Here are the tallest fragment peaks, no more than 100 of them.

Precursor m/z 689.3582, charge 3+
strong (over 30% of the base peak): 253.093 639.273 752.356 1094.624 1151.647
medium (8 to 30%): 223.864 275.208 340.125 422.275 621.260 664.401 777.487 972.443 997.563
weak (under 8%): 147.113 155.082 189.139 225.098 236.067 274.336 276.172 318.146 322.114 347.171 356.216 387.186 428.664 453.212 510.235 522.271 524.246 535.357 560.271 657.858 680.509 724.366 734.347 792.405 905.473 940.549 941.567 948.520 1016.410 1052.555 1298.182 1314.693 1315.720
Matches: {"DHSLGEIYGPGYLELFKK": "99%"}
Elemental formula: C97H144N22O28; Calculated monoisotopic mass: 2065.0520 Da; Bonds covered: 16 of 17; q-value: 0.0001; Organism: Nitrososphaera viennensis; Measured neutral mass: 2065.053 Da; Stretches of unproven order: D1-H2
Ion assignments:
mz,ion
147.113,y1
155.082,internal GP
225.098,a2
253.093,b2
275.208,y2
276.172,internal FK
318.146,internal YGP
322.114,b3-H2O
340.125,b3
356.216,internal LEL
387.186,internal SLGE
422.275,y3
453.212,b4
510.235,b5
535.357,y4
560.271,internal PGYLE
621.260,b6-H2O
639.273,b6
657.858,y11²⁺
664.401,y5
724.366,a7
734.347,b7-H2O
752.356,b7
777.487,y6
940.549,y7
972.443,b9
997.563,y8
1094.624,y9
1151.647,y10
1314.693,y11

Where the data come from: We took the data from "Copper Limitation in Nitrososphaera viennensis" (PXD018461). Source organism: Nitrososphaera viennensis EN76. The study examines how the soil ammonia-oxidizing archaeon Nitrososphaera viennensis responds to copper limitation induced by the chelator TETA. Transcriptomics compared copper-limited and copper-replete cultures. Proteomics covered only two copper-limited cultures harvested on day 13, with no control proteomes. The protease here was trypsin. Measured on Q Exactive Plus. These are deconvoluted peaks, so an ion of higher charge, the precursor included, can appear at its 1+ m/z.